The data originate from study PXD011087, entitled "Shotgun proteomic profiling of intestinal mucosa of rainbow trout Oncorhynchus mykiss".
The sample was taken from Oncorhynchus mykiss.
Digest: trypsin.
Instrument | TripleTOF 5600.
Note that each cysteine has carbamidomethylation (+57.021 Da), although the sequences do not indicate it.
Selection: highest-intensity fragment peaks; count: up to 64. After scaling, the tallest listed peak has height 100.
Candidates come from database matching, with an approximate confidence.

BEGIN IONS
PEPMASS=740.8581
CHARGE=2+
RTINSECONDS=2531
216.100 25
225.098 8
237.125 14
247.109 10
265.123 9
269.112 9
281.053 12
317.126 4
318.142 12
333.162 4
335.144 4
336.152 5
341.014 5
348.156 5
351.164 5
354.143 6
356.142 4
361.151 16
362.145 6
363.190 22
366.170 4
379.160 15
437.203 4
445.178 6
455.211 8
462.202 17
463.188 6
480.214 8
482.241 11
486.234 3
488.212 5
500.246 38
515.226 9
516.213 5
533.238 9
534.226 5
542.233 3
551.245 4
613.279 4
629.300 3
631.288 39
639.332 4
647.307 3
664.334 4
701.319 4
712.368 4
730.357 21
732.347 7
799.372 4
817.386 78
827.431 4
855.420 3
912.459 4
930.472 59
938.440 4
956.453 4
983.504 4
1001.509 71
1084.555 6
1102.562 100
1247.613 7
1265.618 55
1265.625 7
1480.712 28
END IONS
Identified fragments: y3 +SEK 363.190, y4 +H 500.246, y5 +M 631.288, y6 +V 730.357, y7 +S 817.386, y8 +L 930.472, y9 +A 1001.509, y10 +T 1102.562, y11 +Y 1265.618, b2 +NT 216.100, b3 +Y 379.160, b4 +T 480.214, b5 +A 551.245, b6 +L 664.334, y4-H2O 482.241, y5-H2O 613.279, y7-H2O 799.372, y8-H2O 912.459, y9-H2O 983.504, y10-H2O 1084.555, y11-H2O 1247.613, b3-H2O 361.151, b4-H2O 462.202, b4-NH3 463.188, b5-H2O 533.238, b5-NH3 534.226, b6-NH3 647.307, a3 351.164, parent-NH3²⁺ 732.347, parent 1480.712, int HS 225.098, int HSE 354.143, int MHS 356.142, int TYTA 437.203
Sequence: NTYTALSVMHSEK
Chance of being right: 99%
Monoisotopic mass: 1479.7028 Da | Cleavages seen: 9 of 12 | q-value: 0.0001 | Neutral mass: 1479.702 Da | Residues the ladder does not order: N1-T2, S11-K13